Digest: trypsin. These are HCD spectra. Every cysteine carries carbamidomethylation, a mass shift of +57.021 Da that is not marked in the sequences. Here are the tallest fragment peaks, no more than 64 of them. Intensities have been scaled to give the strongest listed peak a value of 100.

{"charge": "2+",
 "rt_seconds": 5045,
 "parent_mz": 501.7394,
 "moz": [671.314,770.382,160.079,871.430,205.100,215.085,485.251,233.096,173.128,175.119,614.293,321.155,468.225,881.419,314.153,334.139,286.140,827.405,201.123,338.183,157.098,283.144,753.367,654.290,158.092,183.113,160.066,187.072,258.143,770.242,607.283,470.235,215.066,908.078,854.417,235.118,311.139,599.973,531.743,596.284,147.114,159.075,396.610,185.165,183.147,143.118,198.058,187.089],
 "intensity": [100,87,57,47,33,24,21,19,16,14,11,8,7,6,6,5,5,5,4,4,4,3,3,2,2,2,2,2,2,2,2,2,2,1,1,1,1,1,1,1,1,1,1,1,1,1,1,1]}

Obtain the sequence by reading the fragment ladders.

With m/z 501.7394 and charge 2+, the precursor has a neutral mass of 1001.464 Da.

y ions read from the C-terminal end; the starting point is water plus a proton (19.018):
y1 175.119: +156.101 = R
y2 338.183: +163.064 = Y
y3 485.251: +147.068 = F
y4 614.293: +129.042 = E
y5 671.314: +57.021 = G
y6 770.382: +99.068 = V
y7 871.430: +101.048 = T
Remainder from the last y ion to MH+: 131.04 = M

The matched sequence, MTVGEFYR, has a theoretical mass of 1001.464 Da.

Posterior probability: 99%
What each peak is: {"157.10": "int. VG", "158.09": "y1-17", "159.08": "int. GE-28", "173.13": "int. TV-28", "175.12": "y1", "183.11": "int. TV-18", "187.07": "int. GE", "201.12": "int. TV", "205.10": "a2", "215.09": "b2-18", "233.10": "b2", "258.14": "int. TVG", "283.14": "int. FY-28", "286.14": "int. VGE", "311.14": "int. FY", "314.15": "b3-18", "321.16": "y2-17", "334.14": "int. GEF", "338.18": "y2", "468.23": "y3-17", "485.25": "y3", "596.28": "y4-18", "614.29": "y4", "654.29": "y5-17", "671.31": "y5", "770.38": "y6", "871.43": "y7"}